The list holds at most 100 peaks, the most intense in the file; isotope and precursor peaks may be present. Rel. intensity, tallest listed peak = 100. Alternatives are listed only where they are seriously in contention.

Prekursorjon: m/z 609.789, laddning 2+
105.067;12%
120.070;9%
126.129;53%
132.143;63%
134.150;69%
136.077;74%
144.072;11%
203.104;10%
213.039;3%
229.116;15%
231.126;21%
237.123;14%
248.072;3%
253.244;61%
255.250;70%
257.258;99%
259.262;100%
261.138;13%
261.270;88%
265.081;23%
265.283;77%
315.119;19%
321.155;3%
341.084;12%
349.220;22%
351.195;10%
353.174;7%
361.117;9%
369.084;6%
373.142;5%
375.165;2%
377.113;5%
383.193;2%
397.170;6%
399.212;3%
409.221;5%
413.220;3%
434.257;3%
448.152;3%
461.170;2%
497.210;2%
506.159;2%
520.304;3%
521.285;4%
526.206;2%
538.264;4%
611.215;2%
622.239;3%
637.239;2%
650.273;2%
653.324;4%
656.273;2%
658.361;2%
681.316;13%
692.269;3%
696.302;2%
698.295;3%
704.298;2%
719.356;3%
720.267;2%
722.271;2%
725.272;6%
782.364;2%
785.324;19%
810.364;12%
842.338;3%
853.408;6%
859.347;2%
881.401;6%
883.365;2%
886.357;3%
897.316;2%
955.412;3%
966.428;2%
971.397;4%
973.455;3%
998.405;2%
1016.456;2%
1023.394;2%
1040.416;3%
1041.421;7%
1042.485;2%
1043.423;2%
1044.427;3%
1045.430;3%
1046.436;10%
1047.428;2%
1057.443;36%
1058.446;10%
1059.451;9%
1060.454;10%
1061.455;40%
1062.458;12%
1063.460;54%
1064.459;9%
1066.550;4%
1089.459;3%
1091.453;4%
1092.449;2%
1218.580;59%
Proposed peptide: (+304.21)-ESC(+57.02)EAYR
Posterior probability: 0.90
PTMs: a TMTpro tag on the N-terminus and carbamidomethylation on C3
Calculated monoisotopic mass: 1217.5671 Da
Labelled peaks:
409.221	y3
538.264	y4
698.295	y5
785.324	y6
434.257	b1
521.285	b2
681.316	b3
810.364	b4
881.401	b5
321.155	y2-NH3
653.324	a3
782.364	a4
853.408	a5
1218.580	p
136.077	Y immonium
126.129	reporter ion
132.143	reporter ion
134.150	reporter ion

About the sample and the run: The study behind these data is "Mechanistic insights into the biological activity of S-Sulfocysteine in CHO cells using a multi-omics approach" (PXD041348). The analysed material came from Cricetulus griseus. Experimental condition: run type: fraction series; strain: CHO-K1 GS; material: cells; extract: tryptic peptides, high pH reversed-phase fraction; fraction: fraction 1. The peptides come from proteins digested with trypsin. MS instrument: timsTOF Pro.